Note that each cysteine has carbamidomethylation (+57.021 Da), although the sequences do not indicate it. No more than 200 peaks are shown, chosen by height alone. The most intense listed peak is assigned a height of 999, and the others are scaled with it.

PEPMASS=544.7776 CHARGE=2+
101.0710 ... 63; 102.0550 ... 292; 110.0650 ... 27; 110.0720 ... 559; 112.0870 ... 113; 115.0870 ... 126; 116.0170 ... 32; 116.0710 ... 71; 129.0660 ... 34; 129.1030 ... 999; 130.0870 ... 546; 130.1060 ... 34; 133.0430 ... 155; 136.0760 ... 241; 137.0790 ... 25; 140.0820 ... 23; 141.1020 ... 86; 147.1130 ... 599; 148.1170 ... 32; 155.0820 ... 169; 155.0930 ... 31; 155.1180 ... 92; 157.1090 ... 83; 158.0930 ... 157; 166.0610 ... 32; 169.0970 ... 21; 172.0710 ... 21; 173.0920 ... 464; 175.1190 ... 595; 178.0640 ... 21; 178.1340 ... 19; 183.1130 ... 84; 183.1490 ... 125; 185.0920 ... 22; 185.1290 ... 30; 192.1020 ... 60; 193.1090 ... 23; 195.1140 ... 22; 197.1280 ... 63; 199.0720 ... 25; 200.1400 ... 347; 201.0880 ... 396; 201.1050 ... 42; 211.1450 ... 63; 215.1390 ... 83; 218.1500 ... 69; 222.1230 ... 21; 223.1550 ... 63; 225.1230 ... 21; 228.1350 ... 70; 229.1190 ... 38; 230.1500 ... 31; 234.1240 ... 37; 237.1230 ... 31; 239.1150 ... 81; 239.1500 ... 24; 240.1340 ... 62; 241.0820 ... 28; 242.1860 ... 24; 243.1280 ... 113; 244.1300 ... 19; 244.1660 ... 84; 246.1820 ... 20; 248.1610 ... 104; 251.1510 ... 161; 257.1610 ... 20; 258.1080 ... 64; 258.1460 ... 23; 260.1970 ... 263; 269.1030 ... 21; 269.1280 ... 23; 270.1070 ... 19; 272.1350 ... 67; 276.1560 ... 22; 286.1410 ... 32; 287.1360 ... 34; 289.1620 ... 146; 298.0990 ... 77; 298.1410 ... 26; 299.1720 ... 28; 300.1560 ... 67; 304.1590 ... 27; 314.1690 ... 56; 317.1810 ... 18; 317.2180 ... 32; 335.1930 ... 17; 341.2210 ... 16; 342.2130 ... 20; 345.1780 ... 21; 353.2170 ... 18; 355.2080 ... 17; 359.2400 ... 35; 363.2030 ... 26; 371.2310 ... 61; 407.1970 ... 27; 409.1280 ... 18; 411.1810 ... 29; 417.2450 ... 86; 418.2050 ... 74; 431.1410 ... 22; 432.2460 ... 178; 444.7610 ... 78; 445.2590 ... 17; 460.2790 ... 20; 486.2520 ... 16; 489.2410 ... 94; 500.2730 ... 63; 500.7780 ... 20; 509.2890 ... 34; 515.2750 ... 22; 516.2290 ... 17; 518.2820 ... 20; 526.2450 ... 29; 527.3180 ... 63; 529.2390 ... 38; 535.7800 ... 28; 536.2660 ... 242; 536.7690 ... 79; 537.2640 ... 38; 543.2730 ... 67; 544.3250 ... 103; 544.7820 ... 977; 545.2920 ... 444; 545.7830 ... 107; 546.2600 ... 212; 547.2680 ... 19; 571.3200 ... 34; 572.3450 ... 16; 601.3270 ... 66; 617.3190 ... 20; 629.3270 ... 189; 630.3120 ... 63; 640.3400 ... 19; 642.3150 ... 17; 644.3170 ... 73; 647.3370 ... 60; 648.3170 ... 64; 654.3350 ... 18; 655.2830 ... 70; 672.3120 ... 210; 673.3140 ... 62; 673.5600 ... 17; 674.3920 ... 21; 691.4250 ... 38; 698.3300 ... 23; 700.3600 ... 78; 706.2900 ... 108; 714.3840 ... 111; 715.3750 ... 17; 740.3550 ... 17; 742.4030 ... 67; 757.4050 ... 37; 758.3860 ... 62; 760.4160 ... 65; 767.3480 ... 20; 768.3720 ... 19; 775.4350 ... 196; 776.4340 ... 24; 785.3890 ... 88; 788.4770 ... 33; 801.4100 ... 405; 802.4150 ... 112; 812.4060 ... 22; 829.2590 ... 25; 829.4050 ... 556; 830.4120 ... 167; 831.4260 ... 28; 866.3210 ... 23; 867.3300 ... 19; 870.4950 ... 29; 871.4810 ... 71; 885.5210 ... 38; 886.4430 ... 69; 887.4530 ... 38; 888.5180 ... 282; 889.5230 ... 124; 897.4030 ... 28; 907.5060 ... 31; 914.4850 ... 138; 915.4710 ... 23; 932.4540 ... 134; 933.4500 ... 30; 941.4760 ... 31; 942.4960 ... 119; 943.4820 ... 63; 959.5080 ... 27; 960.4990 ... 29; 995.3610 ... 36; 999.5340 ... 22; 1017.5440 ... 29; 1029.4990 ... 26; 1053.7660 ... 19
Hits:
- RMSPAEIER: near certain, 99%
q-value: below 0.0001
Source protein: Mitochondrial-processing peptidase subunit beta (pep, P11913)
Location: 419-427
Neutral mass: 1087.541 Da
Peak annotations: y1 = 175.1190 | y2 = 304.1590 | y3 = 417.2450 | y5 = 617.3190 | y6 = 714.3840 | y7 = 801.4100 | y8 = 932.4540 | b5^2 = 272.1350 | b6 = 672.3120 | b7 = 785.3890 | y1-18 = 157.1090 | y1-17 = 158.0930 | y2-17 = 287.1360 | y5-18^2 = 300.1560 | b5-17 = 526.2450 | b6-17 = 655.2830 | b7-17 = 768.3720 | b8-17 = 897.4030 | a6 = 644.3170 | a7 = 757.4050 | parent-18^2 = 535.7800 | parent-17^2 = 536.2660 | parent^2 = 544.7820 | imm E = 102.0550 | imm R-17 = 112.0870 | parent-17^2 isotope = 536.7690 | b6 isotope = 673.3140 | y7 isotope = 802.4150 | y8 isotope = 933.4500

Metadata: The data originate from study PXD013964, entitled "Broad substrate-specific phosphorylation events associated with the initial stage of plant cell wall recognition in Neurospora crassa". The sample derives from Neurospora crassa. Conditions of this sample: strain: FGSC 2489; genotype: wild type; medium: Vogel's salts, pre-grown on 2% sucrose; treatment: D-galacturonic acid + L-rhamnose; dose: 1 mM each; time: 2 minute. The digestion used trypsin. Instrument of acquisition: Q Exactive.